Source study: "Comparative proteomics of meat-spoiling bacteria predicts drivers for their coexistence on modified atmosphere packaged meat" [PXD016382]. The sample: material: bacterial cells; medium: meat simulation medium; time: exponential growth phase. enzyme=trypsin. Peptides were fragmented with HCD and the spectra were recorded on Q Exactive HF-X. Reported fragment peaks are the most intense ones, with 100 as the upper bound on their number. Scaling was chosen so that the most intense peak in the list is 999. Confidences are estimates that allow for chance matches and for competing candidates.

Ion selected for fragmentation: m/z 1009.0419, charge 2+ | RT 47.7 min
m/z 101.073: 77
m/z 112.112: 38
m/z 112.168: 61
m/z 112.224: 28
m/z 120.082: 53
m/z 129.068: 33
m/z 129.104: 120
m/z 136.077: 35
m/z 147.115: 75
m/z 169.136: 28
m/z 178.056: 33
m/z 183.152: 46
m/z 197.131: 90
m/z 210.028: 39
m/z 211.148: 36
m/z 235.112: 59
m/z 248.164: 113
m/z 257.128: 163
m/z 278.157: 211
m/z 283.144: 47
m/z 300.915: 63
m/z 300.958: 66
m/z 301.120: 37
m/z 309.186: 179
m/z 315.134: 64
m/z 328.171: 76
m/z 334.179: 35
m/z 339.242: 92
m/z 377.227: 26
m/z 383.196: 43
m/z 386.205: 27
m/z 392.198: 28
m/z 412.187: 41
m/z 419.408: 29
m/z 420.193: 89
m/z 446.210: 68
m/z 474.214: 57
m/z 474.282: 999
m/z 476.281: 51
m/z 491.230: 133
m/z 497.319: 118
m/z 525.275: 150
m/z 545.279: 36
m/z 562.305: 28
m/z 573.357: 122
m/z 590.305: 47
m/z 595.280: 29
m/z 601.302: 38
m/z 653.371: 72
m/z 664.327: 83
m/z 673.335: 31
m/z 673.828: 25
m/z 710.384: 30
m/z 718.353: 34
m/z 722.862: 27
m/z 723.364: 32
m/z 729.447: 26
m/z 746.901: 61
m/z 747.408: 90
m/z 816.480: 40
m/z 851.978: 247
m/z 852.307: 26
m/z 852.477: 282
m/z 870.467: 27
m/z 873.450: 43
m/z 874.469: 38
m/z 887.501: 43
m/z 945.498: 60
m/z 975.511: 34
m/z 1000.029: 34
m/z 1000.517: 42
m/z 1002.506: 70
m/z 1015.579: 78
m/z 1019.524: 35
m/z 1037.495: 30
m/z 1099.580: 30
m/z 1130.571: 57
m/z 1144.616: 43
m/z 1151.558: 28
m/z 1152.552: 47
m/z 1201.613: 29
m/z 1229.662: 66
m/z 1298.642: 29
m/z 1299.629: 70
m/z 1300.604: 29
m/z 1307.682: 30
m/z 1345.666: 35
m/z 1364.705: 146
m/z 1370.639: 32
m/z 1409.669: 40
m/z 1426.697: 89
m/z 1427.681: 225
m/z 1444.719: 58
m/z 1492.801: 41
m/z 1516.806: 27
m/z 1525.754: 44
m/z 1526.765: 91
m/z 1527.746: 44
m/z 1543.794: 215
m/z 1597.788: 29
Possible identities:
  AAGDPIKGYEGAASGVVPVMK (confidence 0.99)
Mods: none; Chemical formula: C89H145N23O28S; Precursor mass error: +17.0 ppm; Cleavages seen: 16 of 20; Order taken from the database: A1-D4, G11-A12
Peak labels: 101.07 int. AG-CO, 129.07 int. AG, 129.10 y1-H2O, 136.08 imm Y, 147.12 y1, 169.14 int. VP-CO, 183.15 int. PI-CO, 197.13 int. VP, 211.15 int. PI, 278.16 y2, 315.13 b4, 328.17 int. PVM, 339.24 int. PIK, 377.23 y3, 383.20 int. GDPI, 412.19 b5, 474.28 y4, 525.28 b6, 573.36 y5, 601.30 b13++, 653.37 b7, 664.33 b15-H2O++, 673.34 b15++, 710.38 b8, 722.86 b16++, 723.36 b16++ iso1, 729.45 y7, 746.90 y15++, 747.41 y15++ iso1, 816.48 y8, 851.98 y17++, 852.48 y17++ iso1, 870.47 b19++, 873.45 b9, 887.50 y9, 1000.03 parent-H2O++, 1000.52 parent-NH3++, 1002.51 b10, 1015.58 y11, 1130.57 b12, 1144.62 y12, 1201.61 b13, 1307.68 y13, 1345.67 b15, 1364.71 y14, 1426.70 b16-H2O, 1427.68 b16-NH3, 1444.72 b16, 1492.80 y15, 1525.75 b17-H2O, 1526.77 b17-NH3, 1543.79 b17